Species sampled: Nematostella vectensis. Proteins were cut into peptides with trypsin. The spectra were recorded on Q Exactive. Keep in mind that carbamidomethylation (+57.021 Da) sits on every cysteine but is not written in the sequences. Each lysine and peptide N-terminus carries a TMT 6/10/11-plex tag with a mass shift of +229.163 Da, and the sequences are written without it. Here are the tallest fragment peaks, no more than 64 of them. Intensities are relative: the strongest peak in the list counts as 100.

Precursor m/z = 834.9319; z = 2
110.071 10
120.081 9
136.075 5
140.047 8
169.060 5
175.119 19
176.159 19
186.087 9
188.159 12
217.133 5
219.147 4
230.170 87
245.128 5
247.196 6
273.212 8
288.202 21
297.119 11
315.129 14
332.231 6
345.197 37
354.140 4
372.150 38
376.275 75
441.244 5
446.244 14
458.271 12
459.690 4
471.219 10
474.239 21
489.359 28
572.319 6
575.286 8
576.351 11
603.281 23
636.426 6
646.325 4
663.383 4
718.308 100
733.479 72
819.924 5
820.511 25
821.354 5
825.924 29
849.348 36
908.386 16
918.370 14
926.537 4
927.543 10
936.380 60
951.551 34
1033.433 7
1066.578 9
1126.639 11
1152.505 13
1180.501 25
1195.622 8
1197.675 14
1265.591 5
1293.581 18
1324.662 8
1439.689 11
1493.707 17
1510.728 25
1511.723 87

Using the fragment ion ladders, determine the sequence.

Neutral precursor mass: 1667.849 Da, from m/z 834.9319 at charge 2+.

y series from the C-terminal end, starting value H2O + H+ (19.018):
y1 376.275: +357.257 = K(+229.16)
y2 489.359: +113.084 = L/I
y3 636.426: +147.067 = F
y4 733.479: +97.053 = P
y5 820.511: +87.032 = S
y6 951.551: +131.040 = M
y7 1066.578: +115.027 = D
y8 1195.622: +129.044 = E
y9 1324.662: +129.040 = E
From the last y ion up to MH+: 344.19 = D with the terminal +229.16

b ions, from the N-terminus, starting at a proton (1.007):
b1 345.197: +344.190 = D with the terminal +229.16
b2 474.239: +129.042 = E
b3 603.281: +129.042 = E
b4 718.308: +115.027 = D
b5 849.348: +131.040 = M
b6 936.380: +87.032 = S
b7 1033.433: +97.053 = P
b8 1180.501: +147.068 = F
b9 1293.581: +113.080 = L/I
Subtracting water and the last b ion from MH+: 357.26 = K(+229.16)

The assignment is DEEDMSPFLK, and calculation gives its mass as 1667.848 Da. Telling L from I takes more than these masses.

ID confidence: 99%
Assigned peaks:
- imm F, 120.081
- PF-CO internal, 217.133
- whole tag, 230.170
- PF internal, 245.128
- b1, 345.197
- y1, 376.275
- a2, 446.244
- b2, 474.239
- y2, 489.359
- a3, 575.286
- b3, 603.281
- y3, 636.426
- b4, 718.308
- y4, 733.479
- y5, 820.511
- a5, 821.354
- parent-H2O(2+), 825.924
- b5, 849.348
- a6, 908.386
- b6-H2O, 918.370
- b6, 936.380
- y6, 951.551
- b7, 1033.433
- y7, 1066.578
- a8, 1152.505
- b8, 1180.501
- y8, 1195.622
- a9, 1265.591
- b9, 1293.581
- y9, 1324.662